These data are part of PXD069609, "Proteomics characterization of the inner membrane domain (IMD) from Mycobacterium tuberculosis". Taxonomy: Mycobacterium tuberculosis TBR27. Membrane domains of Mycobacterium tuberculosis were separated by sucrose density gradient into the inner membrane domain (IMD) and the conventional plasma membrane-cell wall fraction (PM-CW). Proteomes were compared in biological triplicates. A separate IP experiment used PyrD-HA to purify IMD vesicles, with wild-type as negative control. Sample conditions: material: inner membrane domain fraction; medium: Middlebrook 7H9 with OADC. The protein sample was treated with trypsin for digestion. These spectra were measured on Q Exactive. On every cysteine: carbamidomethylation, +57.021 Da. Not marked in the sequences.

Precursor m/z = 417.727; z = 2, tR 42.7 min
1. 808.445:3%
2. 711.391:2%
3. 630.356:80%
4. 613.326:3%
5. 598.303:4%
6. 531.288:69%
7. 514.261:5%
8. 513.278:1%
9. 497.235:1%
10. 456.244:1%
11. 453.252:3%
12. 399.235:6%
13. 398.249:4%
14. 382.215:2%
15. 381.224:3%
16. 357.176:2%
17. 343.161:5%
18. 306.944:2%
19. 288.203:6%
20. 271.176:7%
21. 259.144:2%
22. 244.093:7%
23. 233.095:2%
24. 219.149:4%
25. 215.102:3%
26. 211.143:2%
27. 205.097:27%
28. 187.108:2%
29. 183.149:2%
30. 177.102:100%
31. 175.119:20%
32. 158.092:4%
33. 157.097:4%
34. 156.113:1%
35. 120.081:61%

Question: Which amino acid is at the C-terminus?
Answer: Arginine, written R.

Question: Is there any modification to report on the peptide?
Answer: No modification to report.

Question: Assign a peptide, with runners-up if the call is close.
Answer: GFVDQLR, confident

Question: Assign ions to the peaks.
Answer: 175.119 -> y1; 288.203 -> y2; 531.288 -> y4; 630.356 -> y5; 205.097 -> b2; 158.092 -> y1-NH3; 271.176 -> y2-NH3; 398.249 -> y3-H2O; 399.235 -> y3-NH3; 513.278 -> y4-H2O; 514.261 -> y4-NH3; 613.326 -> y5-NH3; 177.102 -> a2; 187.108 -> int. VD-CO; 215.102 -> int. VD; 244.093 -> int. DQ; 343.161 -> int. VDQ; 357.176 -> int. DQL; 456.244 -> int. VDQL; 120.081 -> immonium F